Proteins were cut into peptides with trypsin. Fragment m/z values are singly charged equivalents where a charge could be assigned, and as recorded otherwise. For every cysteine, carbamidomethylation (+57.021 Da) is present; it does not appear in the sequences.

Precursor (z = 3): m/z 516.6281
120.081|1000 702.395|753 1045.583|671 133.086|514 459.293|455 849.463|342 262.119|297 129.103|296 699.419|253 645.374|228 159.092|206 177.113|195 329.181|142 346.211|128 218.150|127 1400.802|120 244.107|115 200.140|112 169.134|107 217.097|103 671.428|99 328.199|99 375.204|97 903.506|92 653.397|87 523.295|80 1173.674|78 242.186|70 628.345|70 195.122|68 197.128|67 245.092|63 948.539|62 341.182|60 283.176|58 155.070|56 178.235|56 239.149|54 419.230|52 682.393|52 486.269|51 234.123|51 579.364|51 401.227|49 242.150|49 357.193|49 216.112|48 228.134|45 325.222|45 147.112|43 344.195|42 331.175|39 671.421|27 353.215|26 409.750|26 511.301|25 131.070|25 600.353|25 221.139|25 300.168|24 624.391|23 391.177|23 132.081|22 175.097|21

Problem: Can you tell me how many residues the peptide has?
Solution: Number of residues: 13.

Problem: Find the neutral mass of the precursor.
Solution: M = (m/z − 1.00728) × 3 = 1546.862 Da.

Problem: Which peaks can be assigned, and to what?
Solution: 147.112 = y1; 218.150 = y2; 346.211 = y3; 459.293 = y4; 645.374 = y5; 702.395 = y6; 849.463 = y7; 948.539 = y8; 1045.583 = y9; 523.295 = y9++; 1173.674 = y10; 1400.802 = y12; 262.119 = b2; 375.204 = b3; 600.353 = b5; 699.419 = b6; 903.506 = b8; 129.103 = y1-H2O; 200.140 = y2-H2O; 328.199 = y3-H2O; 329.181 = y3-NH3; 628.345 = y5-NH3; 244.107 = b2-H2O; 245.092 = b2-NH3; 357.193 = b3-H2O; 486.269 = b4-NH3; 682.393 = b6-NH3; 234.123 = a2; 671.421 = a6; 169.134 = int PV-CO; 197.128 = int PV; 228.134 = int NI; 242.150 = int LQ; 242.186 = int IK; 325.222 = int KPV; 344.195 = int PVF; 391.177 = int FGW; 120.081 = imm. F; 159.092 = imm. W

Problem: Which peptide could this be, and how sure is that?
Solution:
* FNIKPVFGWLQAK - high, 99%

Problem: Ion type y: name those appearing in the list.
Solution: y1, y2, y3, y4, y5, y6, y7, y8, y9, y10 and y12.

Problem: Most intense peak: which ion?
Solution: m/z: 120.081 | Ion: imm. F | Description: the immonium ion of phenylalanine

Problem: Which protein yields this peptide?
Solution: Trifunctional purine biosynthetic protein adenosine-3 (LOC118268814, A0A9R0F2U1, Spodoptera frugiperda), residues 709 to 721; it is shared, with other genes numbering 3.